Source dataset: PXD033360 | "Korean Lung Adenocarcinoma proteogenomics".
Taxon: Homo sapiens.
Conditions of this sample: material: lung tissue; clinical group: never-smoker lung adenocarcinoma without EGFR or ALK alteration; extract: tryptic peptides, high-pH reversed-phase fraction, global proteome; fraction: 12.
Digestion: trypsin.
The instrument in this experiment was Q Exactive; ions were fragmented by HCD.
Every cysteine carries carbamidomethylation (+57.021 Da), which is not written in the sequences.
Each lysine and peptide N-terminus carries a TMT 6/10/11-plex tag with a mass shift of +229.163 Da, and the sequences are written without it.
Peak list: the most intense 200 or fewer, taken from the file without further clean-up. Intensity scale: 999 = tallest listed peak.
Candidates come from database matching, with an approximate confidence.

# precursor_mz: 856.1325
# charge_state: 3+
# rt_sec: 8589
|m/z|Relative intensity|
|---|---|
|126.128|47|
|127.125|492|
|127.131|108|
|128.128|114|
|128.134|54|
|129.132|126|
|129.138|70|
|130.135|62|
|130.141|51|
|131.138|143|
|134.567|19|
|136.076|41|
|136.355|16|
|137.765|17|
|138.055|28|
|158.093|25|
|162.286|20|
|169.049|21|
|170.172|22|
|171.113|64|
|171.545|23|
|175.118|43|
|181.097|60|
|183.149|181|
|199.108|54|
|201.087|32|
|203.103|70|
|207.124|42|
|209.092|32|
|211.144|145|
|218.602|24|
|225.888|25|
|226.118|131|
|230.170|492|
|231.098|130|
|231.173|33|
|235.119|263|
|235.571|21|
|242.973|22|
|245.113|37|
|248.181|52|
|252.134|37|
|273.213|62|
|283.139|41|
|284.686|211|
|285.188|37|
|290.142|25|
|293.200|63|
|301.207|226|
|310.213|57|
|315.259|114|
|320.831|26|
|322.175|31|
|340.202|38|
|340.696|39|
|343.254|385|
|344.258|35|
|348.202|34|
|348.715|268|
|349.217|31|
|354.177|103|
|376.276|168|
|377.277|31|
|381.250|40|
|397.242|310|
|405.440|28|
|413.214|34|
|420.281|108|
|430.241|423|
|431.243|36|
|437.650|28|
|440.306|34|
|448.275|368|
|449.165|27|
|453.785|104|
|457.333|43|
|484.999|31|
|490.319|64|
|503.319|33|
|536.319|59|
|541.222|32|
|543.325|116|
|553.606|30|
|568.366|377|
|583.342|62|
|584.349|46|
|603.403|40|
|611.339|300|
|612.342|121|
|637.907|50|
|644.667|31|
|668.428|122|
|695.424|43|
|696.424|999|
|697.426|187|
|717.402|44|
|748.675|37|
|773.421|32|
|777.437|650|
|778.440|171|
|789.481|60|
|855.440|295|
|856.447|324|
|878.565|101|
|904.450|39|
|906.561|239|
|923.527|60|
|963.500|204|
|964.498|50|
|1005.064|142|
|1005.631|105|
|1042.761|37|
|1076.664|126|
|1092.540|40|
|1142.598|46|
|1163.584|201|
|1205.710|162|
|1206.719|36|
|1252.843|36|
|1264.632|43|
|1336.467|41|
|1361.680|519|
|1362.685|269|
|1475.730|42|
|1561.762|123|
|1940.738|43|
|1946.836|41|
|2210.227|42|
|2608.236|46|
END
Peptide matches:
* LPQQPLVAEPTAEGEPHLPTGR, 99%
Formula: C111[13C]4H185N30[15N]O35
Monoisotopic mass: 2565.3754 Da
Mass error: +0.1 ppm
Explained intensity: 63%
Bond coverage: 17 of 21
Source protein: Transmembrane and coiled-coil domain-containing protein 4 (TMCO4, Q5TGY1)
Position in protein: 11-32
Measured neutral mass: 2565.376 Da
Order taken from the database: P5-L6, G14-E15, P19-G21
Assignments:
y1	175.118
y4	430.241
y5	543.325
y6++	340.696
y7	777.437
y9	963.500
y10	1092.540
y11	1163.584
y12	1264.632
y13	1361.680
y15	1561.762
b1	343.254
b2	440.306
b3	568.366
b4	696.424
b6	906.561
b7	1005.631
b8	1076.664
b9	1205.710
y1-NH3	158.093
y4-NH3	413.214
a1	315.259
a4	668.428
a6	878.565
int(VA)	171.113
int(PT-H2O)	181.097
int(PL-CO)	183.149
int(PT)	199.108
int(AE)	201.087
int(PH-CO)	207.124
int(PL)	211.144
int(PQ)	226.118
int(PH)	235.119
int(PLV)	310.213
int(PHL)	348.202
int(PQQ)	354.177
int(PLVA)	381.250
intact tag	230.170
reporter	126.128
reporter	127.125
reporter	127.131
reporter	128.128
reporter	128.134
reporter	129.132
reporter	129.138
reporter	130.135
reporter	130.141
reporter	131.138
intact tag iso1	231.173
b1 iso1	344.258
y4 iso1	431.243
b4 iso1	697.426
y7 iso1	778.440
y9 iso1	964.498
b9 iso1	1206.719
y13 iso1	1362.685